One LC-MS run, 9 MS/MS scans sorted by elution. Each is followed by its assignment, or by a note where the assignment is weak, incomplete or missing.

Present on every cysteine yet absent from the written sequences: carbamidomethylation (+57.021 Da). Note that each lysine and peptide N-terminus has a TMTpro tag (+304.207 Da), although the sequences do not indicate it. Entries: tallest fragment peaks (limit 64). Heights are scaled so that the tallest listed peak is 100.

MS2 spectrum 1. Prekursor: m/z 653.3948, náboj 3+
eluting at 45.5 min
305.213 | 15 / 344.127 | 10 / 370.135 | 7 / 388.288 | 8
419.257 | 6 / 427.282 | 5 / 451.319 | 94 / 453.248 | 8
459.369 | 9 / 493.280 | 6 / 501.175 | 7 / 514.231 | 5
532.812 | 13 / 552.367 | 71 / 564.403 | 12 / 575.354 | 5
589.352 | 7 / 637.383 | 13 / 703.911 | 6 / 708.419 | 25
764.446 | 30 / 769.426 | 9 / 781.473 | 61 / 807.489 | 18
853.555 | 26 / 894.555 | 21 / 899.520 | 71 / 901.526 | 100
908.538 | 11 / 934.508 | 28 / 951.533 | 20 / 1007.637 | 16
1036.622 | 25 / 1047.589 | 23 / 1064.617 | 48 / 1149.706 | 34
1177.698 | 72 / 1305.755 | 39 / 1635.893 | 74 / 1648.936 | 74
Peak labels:
ion	m/z
intact tag	305.213
b1	419.257
y1	451.319
b6++	532.812
y2	552.367
b2	575.354
b7++	589.352
b9++	703.911
y4-NH3	764.446
y4	781.473
y5	894.555
b5-NH3	934.508
b5	951.533
y6	1007.637
a6	1036.622
b6-NH3	1047.589
b6	1064.617
a7	1149.706
b7	1177.698
b8	1305.755
Likeliest peptide: NRQTFLLQTTK [0.99]
Theoretical neutral mass: 1957.1606 Da
Intensity explained: 56%
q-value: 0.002
From protein: Metastasis-associated protein MTA2 (MTA2, O94776)
Taxon: Homo sapiens

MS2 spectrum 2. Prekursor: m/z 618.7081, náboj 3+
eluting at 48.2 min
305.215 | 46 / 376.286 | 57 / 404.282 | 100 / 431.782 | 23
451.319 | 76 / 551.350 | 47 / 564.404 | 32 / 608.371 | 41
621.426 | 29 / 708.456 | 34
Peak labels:
ion	m/z
intact tag	305.215
a1	376.286
b1	404.282
y1	451.319
b2	551.350
y2	564.404
b3	608.371
y3	621.426
y4	708.456
Likeliest peptide: VFGPGVERSGLK [0.99]
Theoretical neutral mass: 1853.1020 Da
Intensity explained: 95%
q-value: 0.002
From protein: Filamin-B (FLNB, O75369)
Taxon: Homo sapiens

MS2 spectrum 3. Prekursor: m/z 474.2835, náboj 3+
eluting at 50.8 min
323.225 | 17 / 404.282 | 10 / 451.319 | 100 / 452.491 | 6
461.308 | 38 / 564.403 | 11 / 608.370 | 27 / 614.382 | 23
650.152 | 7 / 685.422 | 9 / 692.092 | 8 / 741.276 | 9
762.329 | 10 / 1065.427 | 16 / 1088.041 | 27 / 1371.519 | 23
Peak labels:
ion	m/z
b1	404.282
y1	451.319
b2	461.308
b3	608.370
y2	614.382
y3	685.422
Likeliest peptide: VGFQAYK [0.90]
Theoretical neutral mass: 1419.8371 Da
Intensity explained: 61%
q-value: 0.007
From protein: ATP-binding cassette sub-family C member 4 (ABCC4, O15439)
Taxon: Homo sapiens

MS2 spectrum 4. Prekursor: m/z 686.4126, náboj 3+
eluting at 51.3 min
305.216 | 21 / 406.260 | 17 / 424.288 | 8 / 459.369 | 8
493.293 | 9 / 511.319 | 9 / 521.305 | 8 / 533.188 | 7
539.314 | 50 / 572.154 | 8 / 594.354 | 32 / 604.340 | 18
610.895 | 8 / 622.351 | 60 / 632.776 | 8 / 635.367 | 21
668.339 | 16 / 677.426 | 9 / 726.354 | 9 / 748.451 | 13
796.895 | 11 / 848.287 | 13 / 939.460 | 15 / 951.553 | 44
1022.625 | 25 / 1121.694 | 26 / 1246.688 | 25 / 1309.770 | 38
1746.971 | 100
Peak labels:
ion	m/z
intact tag	305.216
b1	406.260
b2	493.293
b4	635.367
y3-NH3	677.426
b5	748.451
y7	1022.625
y8	1121.694
y10	1309.770
Likeliest peptide: TSAALSTVGSAISRK [0.90]
Theoretical neutral mass: 2056.2137 Da
Intensity explained: 28%
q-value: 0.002
From protein: Tumor protein D54 (TPD52L2, O43399)
Taxon: Homo sapiens

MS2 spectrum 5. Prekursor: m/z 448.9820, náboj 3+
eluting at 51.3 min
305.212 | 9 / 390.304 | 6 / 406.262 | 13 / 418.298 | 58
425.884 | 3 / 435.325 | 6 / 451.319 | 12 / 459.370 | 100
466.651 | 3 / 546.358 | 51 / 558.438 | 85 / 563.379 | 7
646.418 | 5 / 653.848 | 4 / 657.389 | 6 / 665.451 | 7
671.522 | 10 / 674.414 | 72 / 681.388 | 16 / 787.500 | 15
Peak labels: -
Likeliest peptide: unassigned

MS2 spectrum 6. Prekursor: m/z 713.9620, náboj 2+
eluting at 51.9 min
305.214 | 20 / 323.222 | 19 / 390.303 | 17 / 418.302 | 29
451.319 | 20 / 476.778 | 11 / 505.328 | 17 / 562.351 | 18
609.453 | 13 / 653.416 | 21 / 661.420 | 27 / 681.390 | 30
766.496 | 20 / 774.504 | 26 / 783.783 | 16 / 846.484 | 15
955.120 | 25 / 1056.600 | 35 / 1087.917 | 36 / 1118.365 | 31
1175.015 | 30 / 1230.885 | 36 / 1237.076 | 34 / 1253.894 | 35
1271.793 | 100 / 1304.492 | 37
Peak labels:
ion	m/z
intact tag	305.214
a1	390.303
b1	418.302
y1	451.319
b2	505.328
b3	562.351
y3	653.416
b4	661.420
y4	766.496
b5	774.504
Likeliest peptide: LSGVITTK [0.99]
Theoretical neutral mass: 1425.9052 Da
Intensity explained: 30%
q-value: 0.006

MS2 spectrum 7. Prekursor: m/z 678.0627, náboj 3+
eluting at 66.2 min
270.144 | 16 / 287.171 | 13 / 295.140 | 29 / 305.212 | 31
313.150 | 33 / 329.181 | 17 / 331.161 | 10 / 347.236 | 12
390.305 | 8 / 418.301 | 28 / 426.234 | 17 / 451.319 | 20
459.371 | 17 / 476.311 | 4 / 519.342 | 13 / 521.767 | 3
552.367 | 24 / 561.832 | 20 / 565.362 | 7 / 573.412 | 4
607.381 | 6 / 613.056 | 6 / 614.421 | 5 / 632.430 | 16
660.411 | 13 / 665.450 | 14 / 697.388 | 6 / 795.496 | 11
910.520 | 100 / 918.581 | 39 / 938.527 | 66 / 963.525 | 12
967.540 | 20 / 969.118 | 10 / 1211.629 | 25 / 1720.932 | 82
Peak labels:
ion	m/z
intact tag	305.212
a1	390.305
b1	418.301
y1	451.319
b2	519.342
y2	552.367
y6++	561.832
b3-H2O	614.421
b3	632.430
y3	665.450
b4	795.496
b5	910.520
b7	1211.629
Likeliest peptide: LTIYDWDRLTK [0.99]
Theoretical neutral mass: 2031.1650 Da
Intensity explained: 42%
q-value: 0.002
From protein: Myoferlin (MYOF, Q9NZM1)
Taxon: Homo sapiens

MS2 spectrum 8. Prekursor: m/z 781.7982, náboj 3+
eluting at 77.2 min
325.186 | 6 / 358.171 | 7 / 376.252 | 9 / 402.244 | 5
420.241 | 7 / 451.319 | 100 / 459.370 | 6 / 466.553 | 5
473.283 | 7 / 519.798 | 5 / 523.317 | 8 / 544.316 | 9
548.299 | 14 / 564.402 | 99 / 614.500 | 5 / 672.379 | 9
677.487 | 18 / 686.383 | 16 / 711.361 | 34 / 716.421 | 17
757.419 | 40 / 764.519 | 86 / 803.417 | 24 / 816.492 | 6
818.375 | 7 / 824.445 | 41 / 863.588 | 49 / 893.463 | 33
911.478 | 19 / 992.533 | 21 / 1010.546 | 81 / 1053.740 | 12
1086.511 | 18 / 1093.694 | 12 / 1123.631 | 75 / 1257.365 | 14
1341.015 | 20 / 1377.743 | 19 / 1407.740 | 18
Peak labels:
ion	m/z
int. QTQ	358.171
b1	420.241
y1	451.319
b2	548.299
y2	564.402
y3	677.487
b3	711.361
y4	764.519
b4	824.445
y5	863.588
b5-H2O	893.463
b5	911.478
b6-H2O	992.533
b6	1010.546
b7	1123.631
Likeliest peptide: DQYISVLQTQVSLLK [0.99]
Theoretical neutral mass: 2342.3706 Da
Intensity explained: 70%
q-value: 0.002
From protein: Golgin subfamily A member 4 (GOLGA4, Q13439)
Taxon: Homo sapiens

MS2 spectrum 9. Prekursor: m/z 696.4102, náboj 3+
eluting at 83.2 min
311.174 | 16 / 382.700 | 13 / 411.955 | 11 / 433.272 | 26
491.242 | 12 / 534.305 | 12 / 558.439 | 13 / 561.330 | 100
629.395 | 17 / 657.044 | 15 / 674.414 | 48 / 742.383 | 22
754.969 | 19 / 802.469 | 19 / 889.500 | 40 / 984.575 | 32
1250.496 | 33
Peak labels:
ion	m/z
b1	433.272
b2	561.330
y5	629.395
b3	674.414
b4	802.469
b5	889.500
b6-H2O	984.575
Likeliest peptide: QQIQSIQQSIERLLV [0.90]
Theoretical neutral mass: 2086.2071 Da
Intensity explained: 63%
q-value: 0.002
From protein: NHP2-like protein 1 (SNU13, P55769)
Taxon: Homo sapiens

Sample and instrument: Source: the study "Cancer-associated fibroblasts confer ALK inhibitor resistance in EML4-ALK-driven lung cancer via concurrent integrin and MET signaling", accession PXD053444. Organism: Homo sapiens. The study asks how cancer-associated fibroblasts make EML4-ALK-driven non-small cell lung cancer cells resistant to ALK kinase inhibitors. Cell-type-specific labelling with amino acid precursors (CTAP) was combined with TMTpro 16-plex expression proteomics to compare cancer cells in monoculture and in coculture with fibroblasts, treated with vehicle (DMSO) or an ALK inhibitor, with 4 replicates each. All runs here are high-pH fractions of one multiplexed pool. Sample conditions: run type: fraction series; extract: whole proteome (no phospho-enrichment); tmt channels: vehicle (DMSO) or ALK inhibitor (AL1), monoculture or coculture with fibroblasts, 4 replicates each; fraction: 24. Proteins were cut into peptides with trypsin. The data come from Q Exactive.